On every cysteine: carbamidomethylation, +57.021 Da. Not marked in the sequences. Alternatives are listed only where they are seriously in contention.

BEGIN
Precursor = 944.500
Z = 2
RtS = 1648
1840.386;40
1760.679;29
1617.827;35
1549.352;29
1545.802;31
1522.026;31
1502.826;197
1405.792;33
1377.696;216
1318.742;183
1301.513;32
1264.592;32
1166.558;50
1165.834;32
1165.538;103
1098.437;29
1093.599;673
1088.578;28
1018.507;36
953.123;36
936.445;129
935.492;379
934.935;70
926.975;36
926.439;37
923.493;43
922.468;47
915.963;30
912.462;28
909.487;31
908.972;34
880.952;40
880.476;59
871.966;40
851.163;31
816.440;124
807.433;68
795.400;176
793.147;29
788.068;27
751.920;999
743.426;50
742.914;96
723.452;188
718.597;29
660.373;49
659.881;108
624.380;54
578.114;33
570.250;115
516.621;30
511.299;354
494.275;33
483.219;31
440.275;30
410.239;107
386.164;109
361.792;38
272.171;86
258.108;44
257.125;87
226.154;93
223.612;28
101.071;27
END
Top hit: AGQEPSPKPGTDVIPAAPR (confidence 99%)
PTMs: none; Calculated mass: 1886.9850 Da; Matched intensity: 79%; Bond coverage: 12 of 18; Order not shown by the fragments: P7-K8, P9-D12, P15-A16, P18-R19
Peak assignments:
101.071: a2
226.154: internal PK
257.125: b3
258.108: internal QE
272.171: y2
386.164: b4
410.239: internal PSPK
483.219: b5
494.275: y5-NH3
511.299: y5
570.250: b6
624.380: y6
659.881: y13 2+
723.452: y7
742.914: y15-H2O 2+
751.920: y15 2+
795.400: b8
807.433: y16-H2O 2+
816.440: y16 2+
871.966: y17-NH3 2+
880.476: y17 2+
908.972: y18 2+
935.492: prec-H2O 2+
1093.599: y11
1165.538: b12
1318.742: y13
1377.696: b14
1405.792: y14
1502.826: y15
1545.802: b16

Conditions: Sample details: run type: standard. Fragmentation type: HCD. These are synthetic peptides, not a digest.